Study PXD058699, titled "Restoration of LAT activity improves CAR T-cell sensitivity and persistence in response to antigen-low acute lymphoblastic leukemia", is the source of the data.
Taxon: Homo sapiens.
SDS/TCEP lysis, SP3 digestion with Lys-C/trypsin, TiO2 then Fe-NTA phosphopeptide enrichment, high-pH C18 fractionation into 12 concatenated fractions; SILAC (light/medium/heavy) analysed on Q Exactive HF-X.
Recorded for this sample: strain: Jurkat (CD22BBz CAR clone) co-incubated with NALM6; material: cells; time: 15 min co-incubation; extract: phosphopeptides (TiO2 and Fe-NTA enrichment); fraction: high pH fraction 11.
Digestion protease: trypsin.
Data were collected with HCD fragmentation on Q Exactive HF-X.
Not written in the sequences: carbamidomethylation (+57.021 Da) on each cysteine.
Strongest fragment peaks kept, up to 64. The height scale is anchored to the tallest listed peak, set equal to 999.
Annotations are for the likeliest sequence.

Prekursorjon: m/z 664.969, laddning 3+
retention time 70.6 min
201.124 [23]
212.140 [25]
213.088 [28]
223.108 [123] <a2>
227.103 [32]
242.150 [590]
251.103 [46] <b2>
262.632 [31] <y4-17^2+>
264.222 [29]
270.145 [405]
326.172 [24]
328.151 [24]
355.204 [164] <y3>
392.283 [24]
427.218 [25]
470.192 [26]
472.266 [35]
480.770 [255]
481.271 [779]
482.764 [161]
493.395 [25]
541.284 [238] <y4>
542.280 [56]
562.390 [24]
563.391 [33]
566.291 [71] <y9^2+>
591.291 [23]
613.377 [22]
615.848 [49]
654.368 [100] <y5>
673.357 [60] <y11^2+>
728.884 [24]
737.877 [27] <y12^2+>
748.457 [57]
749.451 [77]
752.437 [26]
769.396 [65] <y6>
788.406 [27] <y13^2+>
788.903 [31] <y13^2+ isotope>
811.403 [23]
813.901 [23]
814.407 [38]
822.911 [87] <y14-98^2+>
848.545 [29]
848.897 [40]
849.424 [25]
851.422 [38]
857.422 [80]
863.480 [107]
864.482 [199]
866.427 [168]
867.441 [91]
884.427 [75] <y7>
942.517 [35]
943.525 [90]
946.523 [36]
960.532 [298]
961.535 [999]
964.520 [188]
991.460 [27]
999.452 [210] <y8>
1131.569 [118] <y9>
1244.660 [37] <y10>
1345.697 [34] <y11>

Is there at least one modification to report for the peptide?
Yes, the peptide bears phosphorylation on S3, a SILAC label on K8 and a heavy SILAC label on R16.

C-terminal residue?
That is arginine (R).

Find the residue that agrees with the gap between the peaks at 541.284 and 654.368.
Gap of 113.084 observed, consistent with residue mass 113.084 for leucine or isoleucine (L/I).

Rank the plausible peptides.
YSS[Phospho]TETLK[Label:2H(4)]DDDLWSSR[Label:13C(6)]
Confidence: 0.90
Not ruled out: YSST[Phospho]ETLK[Label:2H(4)]DDDLWSSR[Label:13C(6)] (0.05)